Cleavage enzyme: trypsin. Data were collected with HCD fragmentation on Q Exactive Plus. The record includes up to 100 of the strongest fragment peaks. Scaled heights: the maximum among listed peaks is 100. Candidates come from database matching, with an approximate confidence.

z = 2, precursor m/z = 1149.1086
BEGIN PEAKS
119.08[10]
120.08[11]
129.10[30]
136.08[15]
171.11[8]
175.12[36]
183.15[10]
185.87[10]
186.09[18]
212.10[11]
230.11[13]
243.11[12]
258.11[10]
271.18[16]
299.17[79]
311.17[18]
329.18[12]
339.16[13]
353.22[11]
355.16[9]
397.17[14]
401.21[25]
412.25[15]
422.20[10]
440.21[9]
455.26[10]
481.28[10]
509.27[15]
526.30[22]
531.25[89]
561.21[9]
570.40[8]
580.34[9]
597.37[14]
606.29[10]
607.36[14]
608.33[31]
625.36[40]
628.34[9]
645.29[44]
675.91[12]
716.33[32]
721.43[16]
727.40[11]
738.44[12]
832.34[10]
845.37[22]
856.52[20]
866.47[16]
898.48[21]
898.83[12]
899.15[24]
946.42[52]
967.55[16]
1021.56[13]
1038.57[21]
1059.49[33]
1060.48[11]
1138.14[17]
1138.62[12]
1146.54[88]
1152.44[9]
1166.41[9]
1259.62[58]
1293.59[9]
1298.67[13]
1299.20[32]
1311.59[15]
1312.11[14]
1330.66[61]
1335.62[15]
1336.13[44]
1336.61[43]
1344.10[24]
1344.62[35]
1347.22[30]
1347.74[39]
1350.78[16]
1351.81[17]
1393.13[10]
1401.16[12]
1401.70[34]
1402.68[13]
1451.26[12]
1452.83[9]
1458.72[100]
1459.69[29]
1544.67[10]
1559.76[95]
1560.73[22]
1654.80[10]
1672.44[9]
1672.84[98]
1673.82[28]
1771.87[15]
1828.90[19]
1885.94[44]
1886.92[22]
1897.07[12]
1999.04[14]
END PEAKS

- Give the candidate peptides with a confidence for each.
  1. NALLGGVLTGAALSLTEANPGSDR	0.99

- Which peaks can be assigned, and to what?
  y15 = 1458.72, y17 = 1672.84, y16 = 1559.76, y5 = 531.25, y11 = 1146.54, b3 = 299.17, y13 = 1330.66, y12 = 1259.62, y9 = 946.42, y6 = 645.29, y20 = 1885.94, b7 = 625.36, y1 = 175.12, y14 = 1401.70, y10 = 1059.49, y7 = 716.33, b7-NH3 = 608.33, b6 = 526.30, y8 = 845.37, b12 = 1038.57, y19 = 1828.90, b2 = 186.09, b15 = 1351.81, b8-NH3 = 721.43, b11 = 967.55, a3 = 271.18, b6-NH3 = 509.27, b4 = 412.25, a7 = 597.37, b7-H2O = 607.36, y21 = 1999.04, b12-NH3 = 1021.56, int TGA = 230.11, b8 = 738.44, int NP = 212.10, b16 = 1452.83, int LG = 171.11

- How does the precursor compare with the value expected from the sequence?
  m/z (calc) = 1149.1084; error = +0.2 ppm.

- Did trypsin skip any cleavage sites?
  None were missed.